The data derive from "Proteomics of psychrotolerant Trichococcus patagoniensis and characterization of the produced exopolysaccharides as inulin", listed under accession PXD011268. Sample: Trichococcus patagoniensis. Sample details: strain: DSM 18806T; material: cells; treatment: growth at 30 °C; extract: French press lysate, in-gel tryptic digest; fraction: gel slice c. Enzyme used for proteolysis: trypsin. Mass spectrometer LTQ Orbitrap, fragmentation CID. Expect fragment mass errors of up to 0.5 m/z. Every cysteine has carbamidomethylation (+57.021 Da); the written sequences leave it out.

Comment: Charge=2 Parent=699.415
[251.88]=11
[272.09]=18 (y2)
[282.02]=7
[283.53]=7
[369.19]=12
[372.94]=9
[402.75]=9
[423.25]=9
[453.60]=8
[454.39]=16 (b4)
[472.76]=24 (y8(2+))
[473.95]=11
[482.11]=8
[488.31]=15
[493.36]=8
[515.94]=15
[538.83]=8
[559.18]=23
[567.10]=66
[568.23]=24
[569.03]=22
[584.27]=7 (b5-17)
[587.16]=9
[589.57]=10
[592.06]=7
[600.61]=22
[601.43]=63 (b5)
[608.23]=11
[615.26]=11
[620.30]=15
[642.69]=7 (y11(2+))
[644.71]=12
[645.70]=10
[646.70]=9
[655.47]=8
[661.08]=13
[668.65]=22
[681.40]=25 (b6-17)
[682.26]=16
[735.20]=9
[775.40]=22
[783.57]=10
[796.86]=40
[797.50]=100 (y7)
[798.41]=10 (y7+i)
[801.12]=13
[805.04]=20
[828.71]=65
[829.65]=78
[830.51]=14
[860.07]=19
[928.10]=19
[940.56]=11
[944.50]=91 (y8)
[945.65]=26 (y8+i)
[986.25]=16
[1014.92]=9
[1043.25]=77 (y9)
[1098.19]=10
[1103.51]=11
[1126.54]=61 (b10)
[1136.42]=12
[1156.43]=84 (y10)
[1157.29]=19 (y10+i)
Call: IKIVFPEGLEPR (very high)
Mods: none
Formula: C66H108N16O17
Monoisotopic mass: 1396.8078 Da
Matched intensity: 43%
Bonds covered: 6 of 11
Source protein: Phosphate acetyltransferase (C8U37_12332, A0A2T5IBR3)
Observed mass: 1396.815 Da